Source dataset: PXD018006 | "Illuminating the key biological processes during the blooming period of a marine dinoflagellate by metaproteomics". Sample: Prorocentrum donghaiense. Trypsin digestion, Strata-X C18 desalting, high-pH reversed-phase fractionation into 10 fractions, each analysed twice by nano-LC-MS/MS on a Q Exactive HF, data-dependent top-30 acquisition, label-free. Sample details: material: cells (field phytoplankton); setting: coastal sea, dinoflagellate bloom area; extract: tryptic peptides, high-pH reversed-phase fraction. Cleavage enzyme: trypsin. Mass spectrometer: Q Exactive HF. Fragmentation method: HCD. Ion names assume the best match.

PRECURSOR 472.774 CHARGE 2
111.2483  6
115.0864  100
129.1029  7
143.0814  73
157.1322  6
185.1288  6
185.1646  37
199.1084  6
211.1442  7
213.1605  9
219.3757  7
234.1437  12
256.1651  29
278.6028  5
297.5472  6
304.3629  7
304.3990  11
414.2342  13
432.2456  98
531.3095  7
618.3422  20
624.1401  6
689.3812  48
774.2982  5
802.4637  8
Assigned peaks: 234.1437 -> y2 +SK, 432.2456 -> y4 +PT, 531.3095 -> y5 +V, 618.3422 -> y6 +S, 689.3812 -> y7 +A, 802.4637 -> y8 +I, 143.0814 -> b1 +(+43.01)-V, 256.1651 -> b2 +I, 414.2342 -> b4 +AS, 129.1029 -> y1-H2O, 115.0864 -> a1, 157.1322 -> int(IA-CO), 185.1288 -> int(IA), 199.1084 -> int(PT)
Candidate peptides:
1. (+43.01)-VIASVPTSK: 0.90
Modifications: carbamylation on the N-terminus | Backbone bonds with an ion: 6 of 8 | Measured neutral mass: 943.533 Da